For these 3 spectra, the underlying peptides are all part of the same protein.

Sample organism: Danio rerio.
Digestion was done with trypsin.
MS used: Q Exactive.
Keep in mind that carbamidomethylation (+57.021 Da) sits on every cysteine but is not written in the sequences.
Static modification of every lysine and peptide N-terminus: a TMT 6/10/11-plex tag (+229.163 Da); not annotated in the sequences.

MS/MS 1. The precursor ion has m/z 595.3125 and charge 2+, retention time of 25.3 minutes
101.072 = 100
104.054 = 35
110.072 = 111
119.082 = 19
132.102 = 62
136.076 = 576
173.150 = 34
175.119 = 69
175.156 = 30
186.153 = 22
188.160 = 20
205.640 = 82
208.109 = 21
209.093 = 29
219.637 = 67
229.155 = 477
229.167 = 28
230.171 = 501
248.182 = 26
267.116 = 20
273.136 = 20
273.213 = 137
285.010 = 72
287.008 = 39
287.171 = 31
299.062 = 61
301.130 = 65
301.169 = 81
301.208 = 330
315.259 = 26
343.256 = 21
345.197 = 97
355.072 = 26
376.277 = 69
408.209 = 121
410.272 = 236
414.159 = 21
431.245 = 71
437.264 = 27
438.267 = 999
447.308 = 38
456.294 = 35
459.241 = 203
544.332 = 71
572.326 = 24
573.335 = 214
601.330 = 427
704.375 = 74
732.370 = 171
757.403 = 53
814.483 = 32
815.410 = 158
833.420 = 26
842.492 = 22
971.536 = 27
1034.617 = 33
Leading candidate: AHYMTQPL
ID confidence: 0.99
Runners-up: none in contention
Marked peaks: 132.10 [y(1)+]; 229.16 [y(2)+]; 301.21 [b(1)+]; 438.27 [b(2)+]; 601.33 [b(3)+]; 732.37 [b(4)+]; 833.42 [b(5)+]; 815.41 [b(5)-H2O+]; 408.21 [b(5)-H2O++]; 273.21 [a(1)+]; 410.27 [a(2)+]; 573.34 [a(3)+]; 704.38 [a(4)+]; 273.14 [internal HY-CO]; 301.13 [internal HY]; 101.07 [imm. Q]; 104.05 [imm. M]; 110.07 [imm. H]; 136.08 [imm. Y]; 230.17 [intact tag]

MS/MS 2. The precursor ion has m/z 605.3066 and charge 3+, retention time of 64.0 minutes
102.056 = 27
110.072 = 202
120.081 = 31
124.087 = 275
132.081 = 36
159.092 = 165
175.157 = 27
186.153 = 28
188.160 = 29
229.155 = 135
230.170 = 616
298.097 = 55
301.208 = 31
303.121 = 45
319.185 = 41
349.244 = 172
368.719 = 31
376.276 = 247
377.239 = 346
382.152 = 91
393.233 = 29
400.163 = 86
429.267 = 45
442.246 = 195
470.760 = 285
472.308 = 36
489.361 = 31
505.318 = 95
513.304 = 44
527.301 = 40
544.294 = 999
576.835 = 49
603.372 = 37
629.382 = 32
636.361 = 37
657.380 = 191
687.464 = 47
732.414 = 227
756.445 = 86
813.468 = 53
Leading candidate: AGADIVGVNCHFDPL
ID confidence: 0.99
Runners-up: none in contention
Marked peaks: 229.16 [y(2)+]; 301.21 [b(1)+]; 429.27 [b(3)+]; 544.29 [b(4)+]; 657.38 [b(5)+]; 756.45 [b(6)+]; 813.47 [b(7)+]; 629.38 [a(5)+]; 400.16 [internal HFD]; 110.07 [imm. H]; 120.08 [imm. F]; 230.17 [intact tag]

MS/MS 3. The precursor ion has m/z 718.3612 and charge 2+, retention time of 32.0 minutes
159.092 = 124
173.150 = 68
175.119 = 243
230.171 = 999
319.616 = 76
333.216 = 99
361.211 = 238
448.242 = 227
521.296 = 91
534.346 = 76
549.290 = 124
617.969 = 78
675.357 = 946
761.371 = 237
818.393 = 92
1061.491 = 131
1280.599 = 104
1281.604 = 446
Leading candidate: MSTPDGWGVTR
ID confidence: 0.99
Runners-up: none in contention
Marked peaks: 175.12 [y(1)+]; 675.36 [y(6)+]; 361.21 [b(1)+]; 448.24 [b(2)+]; 549.29 [b(3)+]; 761.37 [b(5)+]; 818.39 [b(6)+]; 1061.49 [b(8)+]; 333.22 [a(1)+]; 521.30 [a(3)+]; 159.09 [imm. W]; 230.17 [intact tag]

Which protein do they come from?
Betaine--homocysteine S-methyltransferase 1 (bhmt, Q32LQ4).

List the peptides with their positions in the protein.
AGADIVGVNCHFDPL (203-217), AHYMTQPL (237-244), MSTPDGWGVTR (362-372).

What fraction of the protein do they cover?
34 of 400 amino acid residues (8%).